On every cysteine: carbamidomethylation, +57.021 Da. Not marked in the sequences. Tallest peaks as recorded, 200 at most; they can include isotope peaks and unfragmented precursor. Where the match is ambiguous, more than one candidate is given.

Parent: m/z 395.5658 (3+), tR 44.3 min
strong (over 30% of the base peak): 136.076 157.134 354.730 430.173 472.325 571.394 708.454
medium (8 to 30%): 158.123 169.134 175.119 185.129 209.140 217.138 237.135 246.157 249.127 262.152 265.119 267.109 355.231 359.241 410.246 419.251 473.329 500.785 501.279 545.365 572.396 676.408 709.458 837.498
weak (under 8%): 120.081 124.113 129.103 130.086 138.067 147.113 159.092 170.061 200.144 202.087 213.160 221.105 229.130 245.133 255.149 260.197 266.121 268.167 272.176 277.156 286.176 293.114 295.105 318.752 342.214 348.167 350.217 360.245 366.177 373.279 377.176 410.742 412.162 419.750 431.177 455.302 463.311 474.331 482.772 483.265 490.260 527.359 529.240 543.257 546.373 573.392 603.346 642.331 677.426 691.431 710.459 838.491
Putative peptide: ALYEHVLLAR
Est. probability: 99%
Precursor mass error: +3.6 ppm; Cleavages seen: 8 of 9; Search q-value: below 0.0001; Protein's organism: Brucella abortus; Measured neutral mass: 1183.676 Da; Order not fixed by the main ion series: A1-L2
Annotated peaks: 136.076 immonium Y, 157.134 a2, 175.119 y1, 185.129 b2, 209.140 internal-HV-CO, 213.160 internal-VL, 229.130 y2-NH3, 237.135 internal-HV, 246.157 y2, 265.119 internal-YE-CO, 266.121 internal-YE-CO isotope, 267.109 internal-EH, 277.156 internal-LY, 293.114 internal-YE, 342.214 y3-NH3, 348.167 internal-EHV-H2O, 350.217 internal-HVL, 354.730 y6^2+, 355.231 y6^2+ isotope, 359.241 y3, 360.245 y3 isotope, 366.177 internal-EHV, 410.246 y7-H2O^2+, 410.742 y7-NH3^2+, 412.162 internal-YEH-H2O, 419.251 y7^2+, 419.750 y7^2+ isotope, 430.173 internal-YEH, 431.177 internal-YEH isotope, 455.302 y4-NH3, 472.325 y4, 473.329 y4 isotope, 500.785 y8^2+, 529.240 internal-YEHV, 543.257 internal-LYEH, 571.394 y5, 572.396 y5 isotope, 691.431 y6-NH3, 708.454 y6, 709.458 y6 isotope, 710.459 y6 2nd isotope, 837.498 y7
Likely co-fragmented peptide: LMATLLK [z=2] - 147.113 y1, 245.133 b2, 260.197 y2, 373.279 y3, 474.331 y4, 545.365 y5, 676.408 y6

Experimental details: Source species: Brucella abortus. Conditions of this sample: strain: 104-M; material: cells. The proteins were cleaved with trypsin. Acquired on Q Exactive.